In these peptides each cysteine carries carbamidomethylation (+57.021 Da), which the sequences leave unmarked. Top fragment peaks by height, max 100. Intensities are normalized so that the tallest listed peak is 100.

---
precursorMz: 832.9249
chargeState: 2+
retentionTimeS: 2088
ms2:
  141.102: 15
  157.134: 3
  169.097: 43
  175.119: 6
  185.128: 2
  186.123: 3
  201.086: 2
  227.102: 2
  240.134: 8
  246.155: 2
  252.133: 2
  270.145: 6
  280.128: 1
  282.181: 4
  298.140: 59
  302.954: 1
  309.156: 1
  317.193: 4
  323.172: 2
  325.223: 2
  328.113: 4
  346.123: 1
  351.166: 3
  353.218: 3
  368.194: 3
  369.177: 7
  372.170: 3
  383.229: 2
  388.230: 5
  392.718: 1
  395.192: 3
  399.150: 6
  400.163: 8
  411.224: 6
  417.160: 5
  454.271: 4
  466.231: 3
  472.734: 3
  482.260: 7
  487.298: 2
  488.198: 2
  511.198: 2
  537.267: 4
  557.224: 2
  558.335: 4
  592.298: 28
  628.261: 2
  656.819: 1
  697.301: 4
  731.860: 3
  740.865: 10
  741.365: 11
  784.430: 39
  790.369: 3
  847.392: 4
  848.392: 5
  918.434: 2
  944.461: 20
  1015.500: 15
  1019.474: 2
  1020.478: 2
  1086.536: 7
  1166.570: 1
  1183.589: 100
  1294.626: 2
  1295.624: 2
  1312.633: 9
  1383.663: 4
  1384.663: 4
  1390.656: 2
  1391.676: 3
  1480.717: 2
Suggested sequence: LAPAEPAACPEAVAAAR (prob. 99%)
Molecular formula: C71H117N21O23S | Bond coverage: 14 of 16 | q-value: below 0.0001 | From protein: Putative gluconeogenesis factor (FRAAL4591, Q0RH02) | Organism: Frankia alni | Neutral mass: 1663.835 Da | Order not shown by the fragments: L1-A2, P10-E11
Ions assigned: 141.102: internal AP-CO, 157.134: a2, 169.097: internal AP, 175.119: y1, 185.128: b2, 201.086: internal AE, 227.102: internal EP, 240.134: internal APA, 246.155: y2, 280.128: internal PAE-H2O, 282.181: b3, 298.140: internal PAE, 317.193: y3, 325.223: a4, 353.218: b4, 369.177: internal APAE, 388.230: y4, 392.718: y8^2, 395.192: internal PAEP, 400.163: internal PAAC, 466.231: internal PAEPA, 472.734: y9^2, 482.260: b5, 487.298: y5, 537.267: internal PAEPAA, 558.335: y6, 592.298: y12^2, 656.819: y13^2, 731.860: y15-H2O^2, 740.865: y15^2, 741.365: y15^2 13C, 784.430: y8, 944.461: y9, 1015.500: y10, 1086.536: y11, 1166.570: y12-NH3, 1183.589: y12, 1294.626: y13-H2O, 1295.624: y13-H2O 13C, 1312.633: y13, 1383.663: y14, 1384.663: y14 13C, 1480.717: y15

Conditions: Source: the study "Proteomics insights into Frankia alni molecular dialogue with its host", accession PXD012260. The sample material stems from Frankia alni ACN14a. The protein sample was treated with trypsin for digestion. Instrument | Q Exactive.